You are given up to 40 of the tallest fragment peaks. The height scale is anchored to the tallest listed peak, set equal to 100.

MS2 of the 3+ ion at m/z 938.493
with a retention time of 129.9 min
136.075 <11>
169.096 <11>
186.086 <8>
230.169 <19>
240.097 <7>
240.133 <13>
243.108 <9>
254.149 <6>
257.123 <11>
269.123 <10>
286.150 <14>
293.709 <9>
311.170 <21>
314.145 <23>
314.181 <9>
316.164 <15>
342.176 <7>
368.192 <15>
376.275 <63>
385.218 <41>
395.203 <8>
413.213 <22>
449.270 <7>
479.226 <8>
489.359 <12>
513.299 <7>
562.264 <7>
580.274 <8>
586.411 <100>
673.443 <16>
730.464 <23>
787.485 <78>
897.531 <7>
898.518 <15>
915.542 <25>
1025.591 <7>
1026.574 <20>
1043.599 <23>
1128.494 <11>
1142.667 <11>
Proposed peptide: AGGAGVPAFYTSTGYGTLVQQGGSPIK[TMT6plex]
P(correct): 99%
Calculated mass: 2812.4598 Da
Share of listed intensity explained: 86%
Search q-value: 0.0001
Protein match: Succinyl-CoA:3-ketoacid-coenzyme A transferase (OXCT1, A0ABI7Z1F6)
Organism: Felis catus
Precursor neutral mass: 2812.457 Da
Matched peaks:
- y3, 586.411
- y6, 787.485
- y1, 376.275
- a6, 385.218
- y7, 915.542
- b5, 314.145
- y8, 1043.599
- y5, 730.464
- b6, 413.213
- y8-NH3, 1026.574
- tag ion, 230.169
- y4, 673.443
- internal PAF, 316.164
- y7-NH3, 898.518
- a5, 286.150
- y2, 489.359
- y9, 1142.667
- imm. Y, 136.075
- internal PA, 169.096
- b4, 257.123
- y3++, 293.709
- internal QGG, 243.108
- b6-H2O, 395.203
- b3, 186.086
- internal PAFY, 479.226
- internal PAFYT, 580.274
- y8-H2O++, 513.299
- y7-H2O, 897.531
- y8-H2O, 1025.591
- y7-H2O++, 449.270
- internal GVP, 254.149

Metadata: The sample is from Felis catus. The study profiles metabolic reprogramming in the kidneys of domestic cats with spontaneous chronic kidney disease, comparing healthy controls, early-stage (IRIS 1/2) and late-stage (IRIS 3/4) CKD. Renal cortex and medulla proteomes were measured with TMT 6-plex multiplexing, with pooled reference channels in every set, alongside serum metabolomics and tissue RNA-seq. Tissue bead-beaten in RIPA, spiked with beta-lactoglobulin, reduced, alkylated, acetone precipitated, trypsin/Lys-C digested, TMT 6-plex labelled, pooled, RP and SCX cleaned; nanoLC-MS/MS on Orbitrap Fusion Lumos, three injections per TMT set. Conditions of this sample: material: kidney cortex. Digest: trypsin. The mass spectrometer was Orbitrap Fusion Lumos.